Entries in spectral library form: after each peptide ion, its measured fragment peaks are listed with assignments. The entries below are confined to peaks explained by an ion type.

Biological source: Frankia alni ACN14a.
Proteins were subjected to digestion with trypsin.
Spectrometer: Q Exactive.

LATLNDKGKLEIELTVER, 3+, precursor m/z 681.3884
(157.134 60) <a2>
(173.092 12) <int(AT)>
(175.119 57) <y1>
(185.129 59) <b2>
(187.144 87) <int(TL-CO)>
(197.128 16) <int(TL-H2O)>
(215.139 53) <int(TL)>
(243.134 23) <int(LE)>
(268.166 29) <b3-H2O>
(286.177 37) <b3>
(304.162 12) <y2>
(403.230 16) <y3>
(504.277 60) <y4>
(617.364 80) <y5>
(620.013 24) <y16(3+)>
(643.692 17) <y17(3+)>
(675.715 12) <prec-NH3(3+)>
(707.913 33) <y12(2+)>
(746.405 100) <y6>
(765.436 13) <y13(2+)>
(813.936 15) <y14-NH3(2+)>
(822.452 48) <y14(2+)>
(859.489 74) <y7>
(878.996 26) <y15(2+)>
(879.496 31) <y15(2+) iso1>
(921.013 12) <y16-NH3(2+)>
(929.518 58) <y16(2+)>
(965.040 25) <y17(2+)>
(965.539 32) <y17(2+) iso1>
(988.531 59) <y8>
(1101.613 39) <y9>
(1286.734 31) <y11>
Reliability: confident

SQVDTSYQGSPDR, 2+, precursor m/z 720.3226
(175.119 22) <y1>
(188.102 4) <a2>
(198.087 4) <b2-H2O>
(199.071 12) <b2-NH3>
(215.102 2) <int(VD)>
(216.098 100) <b2>
(217.083 2) <int(DT)>
(298.140 3) <b3-NH3>
(315.167 8) <b3>
(370.172 4) <y3-NH3>
(387.199 14) <y3>
(413.170 1) <b4-NH3>
(430.189 3) <b4>
(474.230 4) <y4>
(642.286 5) <y6-NH3>
(659.312 12) <y6>
(822.373 15) <y7>
(892.389 1) <y8-NH3>
(1010.455 22) <y9>
(1107.469 4) <y10-H2O>
(1125.481 41) <y10>
(1206.537 4) <y11-H2O>
(1224.549 40) <y11>
Reliability: confident

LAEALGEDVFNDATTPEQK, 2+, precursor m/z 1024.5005
(157.134 15) <a2>
(185.129 32) <b2>
(201.087 17) <int(AE)>
(227.103 4) <int(PE)>
(242.150 3) <int(ALG)>
(257.160 6) <y2-H2O>
(258.144 8) <y2-NH3>
(272.124 19) <int(AEA)>
(275.171 13) <y2>
(296.161 4) <b3-H2O>
(300.156 4) <int(LGE)>
(302.098 4) <int(GED)>
(314.171 29) <b3>
(355.161 10) <int(PEQ)>
(357.213 9) <a4>
(371.196 4) <int(EALG)>
(385.208 40) <b4>
(404.213 3) <y3>
(415.182 6) <int(LGED)>
(470.298 11) <a5>
(483.261 4) <y4-H2O>
(484.243 4) <y4-NH3>
(498.294 8) <b5>
(501.267 100) <y4>
(584.308 3) <y5-H2O>
(585.292 3) <y5-NH3>
(602.315 23) <y5>
(684.361 3) <b7>
(703.364 15) <y6>
(774.401 16) <y7>
(799.383 6) <b8>
(889.427 10) <y8>
(898.457 4) <b9>
(1003.469 19) <y9>
(1150.539 31) <y10>
(1249.609 12) <y11>
(1364.632 18) <y12>
(1493.677 9) <y13>
(1532.700 4) <y14-H2O>
(1533.684 5) <y14-NH3>
(1550.701 40) <y14>
(1663.784 8) <y15>
(1734.829 3) <y16>
Reliability: fairly confident

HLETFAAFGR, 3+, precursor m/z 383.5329
(84.045 1) <imm E-H2O>
(86.097 16) <imm L/I>
(110.072 21) <imm H>
(112.087 5) <imm R-NH3>
(115.087 9) <int(AA-CO)>
(120.081 100) <imm F>
(143.082 4) <int(AA)>
(158.093 9) <y1-NH3>
(175.119 26) <y1>
(190.107 2) <y3(2+)>
(191.118 10) <int(FA-CO)>
(205.097 1) <int(FG)>
(215.114 10) <y2-NH3>
(219.113 3) <int(FA)>
(223.155 12) <a2>
(232.141 20) <y2>
(251.150 26) <b2>
(362.182 18) <b3-H2O>
(379.209 34) <y3>
(433.219 1) <y4-NH3>
(450.246 42) <y4>
(463.230 18) <b4-H2O>
(481.241 18) <b4>
(521.284 23) <y5>
(600.316 5) <a5>
(610.297 7) <b5-H2O>
(628.310 10) <b5>
(699.350 5) <b6>
Reliability: confident

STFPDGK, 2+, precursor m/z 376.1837
(60.045 9) <a1>
(70.066 100) <imm P>
(74.061 31) <imm T>
(84.082 13) <imm K-NH3>
(120.081 78) <imm F>
(129.102 20) <y1-H2O>
(147.113 9) <y1>
(161.092 37) <a2>
(171.077 9) <b2-H2O>
(186.124 5) <y2-H2O>
(189.087 27) <b2>
(204.135 44) <y2>
(282.144 6) <y5(2+)>
(318.144 7) <b3-H2O>
(319.161 12) <y3>
(398.203 11) <y4-H2O>
(416.214 52) <y4>
(545.269 5) <y5-H2O>
(563.282 25) <y5>
Reliability: confident

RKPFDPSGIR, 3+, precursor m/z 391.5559
(86.097 16) <imm L/I>
(88.040 4) <imm D>
(112.087 6) <imm R-NH3>
(120.081 12) <imm F>
(157.109 6) <y1-H2O>
(158.093 6) <y1-NH3>
(175.119 27) <y1>
(265.158 37) <y5(2+)>
(268.177 4) <b2-NH3>
(285.203 8) <b2>
(313.673 5) <b5-H2O(2+)>
(322.679 19) <b5(2+)>
(328.199 2) <y3-NH3>
(345.224 15) <y3>
(415.233 4) <y4-NH3>
(432.257 37) <y4>
(511.298 8) <y5-H2O>
(512.288 6) <y5-NH3>
(529.311 100) <y5>
(627.327 4) <b5-NH3>
(644.350 22) <b5>
Reliability: confident